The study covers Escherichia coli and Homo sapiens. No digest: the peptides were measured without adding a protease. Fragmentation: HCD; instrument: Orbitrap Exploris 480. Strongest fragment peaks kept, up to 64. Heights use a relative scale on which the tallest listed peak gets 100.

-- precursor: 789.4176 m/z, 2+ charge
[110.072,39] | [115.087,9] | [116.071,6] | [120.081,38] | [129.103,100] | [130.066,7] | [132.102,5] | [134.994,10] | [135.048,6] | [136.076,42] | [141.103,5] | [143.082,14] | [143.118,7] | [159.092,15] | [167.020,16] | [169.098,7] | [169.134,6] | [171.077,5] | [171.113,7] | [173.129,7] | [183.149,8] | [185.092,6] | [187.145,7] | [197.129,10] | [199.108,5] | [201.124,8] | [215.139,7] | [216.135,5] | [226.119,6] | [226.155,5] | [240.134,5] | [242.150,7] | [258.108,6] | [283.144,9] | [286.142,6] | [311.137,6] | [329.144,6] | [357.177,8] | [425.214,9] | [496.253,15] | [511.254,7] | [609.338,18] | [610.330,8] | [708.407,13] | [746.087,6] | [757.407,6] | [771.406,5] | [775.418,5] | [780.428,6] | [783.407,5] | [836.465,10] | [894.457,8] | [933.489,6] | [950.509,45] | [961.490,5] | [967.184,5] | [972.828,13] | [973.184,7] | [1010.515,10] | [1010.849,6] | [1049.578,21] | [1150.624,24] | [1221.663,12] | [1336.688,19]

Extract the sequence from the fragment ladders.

Precursor record: m/z 789.4176 | charge 2+ | neutral mass 1576.821 Da.

With water plus a proton (19.018) as the starting point, the y ladder from the C-terminus reads:
y(n) 425.214: +406.196 = a gap that this step does not resolve
y(n) 496.253: +71.039 = A
y(n) 609.338: +113.085 = L/I
y(n) 708.407: +99.069 = V
y(n) 836.465: +128.058 = Q
y(n) 950.509: +114.044 = N
y(n) 1049.578: +99.069 = V
y(n) 1150.624: +101.046 = T
y(n) 1221.663: +71.039 = A
y(n) 1336.688: +115.025 = D
From the last y ion up to MH+: 241.14 = a gap (could be L/I + Q, in either order)

Here is the b series, read from the N-terminus and starting from a proton (1.007):
b2 143.082: +142.075 = maybe A + A
b3 242.150: +99.068 = V
b4 357.177: +115.027 = D

Result: {142.075}VDATVNQVLA{406.196}, incomplete where a mass is shown. L is written for L/I.

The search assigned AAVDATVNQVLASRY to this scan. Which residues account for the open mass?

- AA: calculated 142.074, observed 142.075
- SRY: calculated 406.196, observed 406.196
Its calculated mass is 1576.821 Da, and the precursor gives 1576.821.

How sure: 99%
Explained peaks:
425.214,y(3)
496.253,y(4)
609.338,y(5)
708.407,y(6)
836.465,y(7)
950.509,y(8)
1049.578,y(9)
1150.624,y(10)
1221.663,y(11)
1336.688,y(12)
143.082,b(2)
242.150,b(3)
357.177,b(4)
933.489,y(8)-NH3
511.254,b(6)-H2O
115.087,a(2)
286.142,int(AVD)
136.076,Y immonium